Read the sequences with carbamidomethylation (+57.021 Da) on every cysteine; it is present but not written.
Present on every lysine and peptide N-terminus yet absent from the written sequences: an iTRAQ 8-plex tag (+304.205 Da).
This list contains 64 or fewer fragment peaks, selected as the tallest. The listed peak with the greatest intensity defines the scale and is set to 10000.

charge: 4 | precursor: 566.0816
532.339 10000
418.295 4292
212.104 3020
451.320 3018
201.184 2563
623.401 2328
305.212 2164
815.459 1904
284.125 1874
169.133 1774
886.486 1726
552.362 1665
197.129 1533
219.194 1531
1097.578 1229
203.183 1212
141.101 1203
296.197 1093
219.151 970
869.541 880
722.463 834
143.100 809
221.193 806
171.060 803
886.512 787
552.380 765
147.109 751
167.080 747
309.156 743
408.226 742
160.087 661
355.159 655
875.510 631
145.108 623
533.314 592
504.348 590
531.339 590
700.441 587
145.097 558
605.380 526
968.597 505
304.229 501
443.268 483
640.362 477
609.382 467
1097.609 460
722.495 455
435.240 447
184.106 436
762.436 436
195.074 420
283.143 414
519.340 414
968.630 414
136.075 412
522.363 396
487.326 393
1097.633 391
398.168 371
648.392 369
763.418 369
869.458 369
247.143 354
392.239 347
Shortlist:
1. LNPADAPNPVVFVATK [very strong, 99%]
PTMs: only the fixed ones
Elemental formula: C90[13C]14H169N25[15N]2O28
Calculated monoisotopic mass: 2260.3041 Da
Share of listed intensity explained: 65%
Cleavages seen: 12 of 15
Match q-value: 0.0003
Protein match: Metastasis-associated protein MTA2 (Mta2, Q9R190)
Residues whose order the peaks leave open: P3-A4, P7-N8, P9-V10
Ion assignments: {"169.133": "internal PV-28", "184.106": "internal NP-28", "197.129": "internal PV", "212.104": "internal NP", "219.151": "internal VF-28", "247.143": "internal VF", "284.125": "internal PAD", "296.197": "internal PVV", "305.212": "cleaved tag", "309.156": "internal PNP", "355.159": "internal PADA", "398.168": "internal NPAD", "408.226": "internal PNPV", "418.295": "b1", "451.320": "y1", "504.348": "a2", "532.339": "b2", "552.362": "y2", "623.401": "y3", "700.441": "b4", "722.463": "y4", "815.459": "b5", "869.458": "b6-17", "869.541": "y5", "886.486": "b6", "968.597": "y6", "1097.578": "b8"}

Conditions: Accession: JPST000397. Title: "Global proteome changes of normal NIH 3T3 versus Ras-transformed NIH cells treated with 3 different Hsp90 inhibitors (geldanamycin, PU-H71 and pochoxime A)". The sample analysed here came from Mus musculus. Cell pellets after 24 h inhibitor or DMSO treatment; tryptic digestion, iTRAQ 8-plex labelling, peptide fractionation, LC-MS/MS on TripleTOF 5600, quantification with ProteinPilot. Sample details: material: cultured fibroblast cells; time: 24 h treatment; medium: DMEM with 10% fetal bovine serum; mixed in run: normal NIH-3T3 and Ras-transformed NIH-3T3 cells treated with vehicle (DMSO), geldanamycin, PU-H71 or pochoxime A. Proteolysis was carried out with trypsin. MS instrument: TripleTOF 5600.